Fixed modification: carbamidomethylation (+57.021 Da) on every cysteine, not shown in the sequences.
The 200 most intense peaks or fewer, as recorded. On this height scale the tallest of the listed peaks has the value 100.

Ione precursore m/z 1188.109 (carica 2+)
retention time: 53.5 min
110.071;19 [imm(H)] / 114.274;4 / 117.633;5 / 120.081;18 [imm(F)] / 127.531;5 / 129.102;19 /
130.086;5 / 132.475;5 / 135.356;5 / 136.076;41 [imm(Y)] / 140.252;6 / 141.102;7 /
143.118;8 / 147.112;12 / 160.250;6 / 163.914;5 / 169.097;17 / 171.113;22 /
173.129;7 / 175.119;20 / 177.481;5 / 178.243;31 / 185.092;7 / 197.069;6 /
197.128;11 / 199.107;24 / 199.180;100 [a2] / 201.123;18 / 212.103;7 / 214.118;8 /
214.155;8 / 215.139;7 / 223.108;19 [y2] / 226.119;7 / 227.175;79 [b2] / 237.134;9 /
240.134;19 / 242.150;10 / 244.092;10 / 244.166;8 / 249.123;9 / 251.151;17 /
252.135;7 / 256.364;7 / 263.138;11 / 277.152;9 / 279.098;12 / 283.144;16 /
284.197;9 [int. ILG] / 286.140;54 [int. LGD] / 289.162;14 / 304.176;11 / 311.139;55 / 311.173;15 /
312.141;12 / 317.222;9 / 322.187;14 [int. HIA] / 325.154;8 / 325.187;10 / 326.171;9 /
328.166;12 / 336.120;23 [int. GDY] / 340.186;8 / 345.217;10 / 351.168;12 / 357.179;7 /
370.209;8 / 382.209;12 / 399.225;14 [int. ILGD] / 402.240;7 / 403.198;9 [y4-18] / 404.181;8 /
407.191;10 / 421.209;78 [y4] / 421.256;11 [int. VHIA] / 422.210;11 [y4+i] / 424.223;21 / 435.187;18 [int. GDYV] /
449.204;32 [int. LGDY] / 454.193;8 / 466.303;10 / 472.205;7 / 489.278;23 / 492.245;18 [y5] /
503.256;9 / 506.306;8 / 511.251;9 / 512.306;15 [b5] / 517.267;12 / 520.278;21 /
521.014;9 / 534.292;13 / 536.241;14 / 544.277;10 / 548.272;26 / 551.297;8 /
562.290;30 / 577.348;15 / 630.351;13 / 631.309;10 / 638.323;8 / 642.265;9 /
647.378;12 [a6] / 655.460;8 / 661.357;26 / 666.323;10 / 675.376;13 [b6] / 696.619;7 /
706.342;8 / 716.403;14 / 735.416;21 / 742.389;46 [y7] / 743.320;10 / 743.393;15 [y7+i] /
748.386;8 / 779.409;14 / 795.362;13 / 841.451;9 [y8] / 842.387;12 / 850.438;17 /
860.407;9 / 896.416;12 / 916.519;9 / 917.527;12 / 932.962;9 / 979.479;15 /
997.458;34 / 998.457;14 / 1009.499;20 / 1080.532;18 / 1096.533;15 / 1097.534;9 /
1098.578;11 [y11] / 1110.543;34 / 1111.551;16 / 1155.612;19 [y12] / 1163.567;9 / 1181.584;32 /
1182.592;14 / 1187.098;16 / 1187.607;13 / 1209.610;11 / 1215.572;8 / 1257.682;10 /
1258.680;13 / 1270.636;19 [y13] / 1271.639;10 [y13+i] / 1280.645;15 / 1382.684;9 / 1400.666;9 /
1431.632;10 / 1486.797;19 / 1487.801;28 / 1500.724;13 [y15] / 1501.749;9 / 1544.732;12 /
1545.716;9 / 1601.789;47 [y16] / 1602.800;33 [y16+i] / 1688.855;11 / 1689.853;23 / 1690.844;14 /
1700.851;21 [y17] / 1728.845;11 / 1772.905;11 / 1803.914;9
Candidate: IILGDYVTTEDGTGVVHIAPTFG, probability 0.99
Modified residues: none
Elemental formula: C108H167N25O35
Share of listed intensity explained: 33%
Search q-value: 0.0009
Source protein: Isoleucine--tRNA ligase (ileS, A0AAD1BKA8)
Position in protein: 387-409
Species: Prevotella intermedia
Neutral mass: 2374.203 Da

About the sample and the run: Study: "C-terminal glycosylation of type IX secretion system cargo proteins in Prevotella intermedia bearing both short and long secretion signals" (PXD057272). The sample originates from Prevotella intermedia ATCC 25611 = DSM 20706. Sample details: strain: ATCC 25611; medium: brain-heart infusion and tryptic soy broth with hemin, vitamin K and cysteine; time: 24 h growth. The digest was prepared with trypsin. The instrument in this experiment was Orbitrap Fusion Lumos.